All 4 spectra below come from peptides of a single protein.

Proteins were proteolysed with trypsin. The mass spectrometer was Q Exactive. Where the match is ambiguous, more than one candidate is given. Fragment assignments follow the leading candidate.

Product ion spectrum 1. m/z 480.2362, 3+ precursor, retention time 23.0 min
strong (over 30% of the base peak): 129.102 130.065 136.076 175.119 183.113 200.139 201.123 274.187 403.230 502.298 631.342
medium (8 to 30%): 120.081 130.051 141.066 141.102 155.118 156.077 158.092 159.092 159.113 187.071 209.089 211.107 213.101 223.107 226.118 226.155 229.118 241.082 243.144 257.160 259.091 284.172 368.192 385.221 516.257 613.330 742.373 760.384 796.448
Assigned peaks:
175.119	y1
274.187	y2
403.230	y3
502.298	y4
631.342	y5
760.384	y6
243.144	b2
516.257	b4
158.092	y1-NH3
257.160	y2-NH3
385.221	y3-H2O
613.330	y5-H2O
742.373	y6-H2O
226.118	b2-NH3
201.123	int. EV-CO
211.107	int. EV-H2O
229.118	int. EV
241.082	int. EE-H2O
259.091	int. EE
136.076	imm Y
159.092	imm W
Candidates:
- NKWSYEEVEVR: almost certain, 99%

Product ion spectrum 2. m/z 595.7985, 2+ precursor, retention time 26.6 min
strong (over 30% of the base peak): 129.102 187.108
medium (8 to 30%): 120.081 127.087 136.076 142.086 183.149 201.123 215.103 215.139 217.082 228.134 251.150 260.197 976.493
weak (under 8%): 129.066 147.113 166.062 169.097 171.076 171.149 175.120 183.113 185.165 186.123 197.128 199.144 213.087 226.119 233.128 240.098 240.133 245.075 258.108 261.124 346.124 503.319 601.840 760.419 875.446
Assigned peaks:
260.197	y2
503.319	y5
760.419	y7
875.446	y8
976.493	y9
215.103	b2
187.108	a2
346.124	int. TDE
Candidates:
- DVTDEQGSVKL: almost certain, 99%

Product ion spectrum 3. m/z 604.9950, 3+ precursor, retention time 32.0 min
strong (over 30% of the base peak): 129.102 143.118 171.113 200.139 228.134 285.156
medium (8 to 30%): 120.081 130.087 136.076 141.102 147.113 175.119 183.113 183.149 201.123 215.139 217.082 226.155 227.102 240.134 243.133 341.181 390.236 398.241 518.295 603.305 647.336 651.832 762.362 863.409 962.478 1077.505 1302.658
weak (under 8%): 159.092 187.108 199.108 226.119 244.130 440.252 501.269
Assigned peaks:
147.113	y1
390.236	y4
518.295	y5
647.336	y6
762.362	y7
863.409	y8
962.478	y9
1077.505	y10
603.305	y11(2+)
1302.658	y12
651.832	y12(2+)
171.113	b2
285.156	b3
398.241	b4
129.102	y1-H2O
130.087	y1-NH3
187.108	y4-NH3(2+)
501.269	y5-NH3
143.118	a2
183.113	int. VT-H2O
200.139	int. IN-CO
201.123	int. VT
217.082	int. TD
226.155	int. PK
228.134	int. IN
244.130	int. KD
341.181	int. PKD
440.252	int. PKDV
Candidates:
- GINILPKDVTDEQGSVK: almost certain, 99%

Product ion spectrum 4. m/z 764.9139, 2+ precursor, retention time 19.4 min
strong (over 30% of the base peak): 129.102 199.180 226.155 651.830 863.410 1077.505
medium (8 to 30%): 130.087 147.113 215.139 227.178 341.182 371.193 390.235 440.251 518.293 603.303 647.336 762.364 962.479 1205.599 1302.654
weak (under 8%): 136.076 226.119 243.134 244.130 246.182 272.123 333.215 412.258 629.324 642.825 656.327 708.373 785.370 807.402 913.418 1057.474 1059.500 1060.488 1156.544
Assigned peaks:
147.113	y1
246.182	y2
333.215	y3
390.235	y4
518.293	y5
647.336	y6
762.364	y7
863.410	y8
962.479	y9
1077.505	y10
1205.599	y11
603.303	y11(2+)
1302.654	y12
651.830	y12(2+)
708.373	y13(2+)
227.178	b2
129.102	y1-H2O
130.087	y1-NH3
629.324	y6-H2O
1059.500	y10-H2O
1060.488	y10-NH3
642.825	y12-H2O(2+)
199.180	a2
226.155	int. PK
244.130	int. KD
341.182	int. PKD
440.251	int. PKDV
656.327	int. PKDVTD
Candidates:
- ILPKDVTDEQGSVK: almost certain, 99%

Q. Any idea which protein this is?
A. 40S ribosomal protein (AA0117_g4403, A0A4Q4NJR7, Alternaria alternata).

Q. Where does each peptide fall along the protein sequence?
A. GINILPKDVTDEQGSVK (14-30), ILPKDVTDEQGSVK (17-30), DVTDEQGSVKL (21-31), NKWSYEEVEVR (33-43).

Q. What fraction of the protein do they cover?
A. They account for 29 of the protein's 214 residues (14%).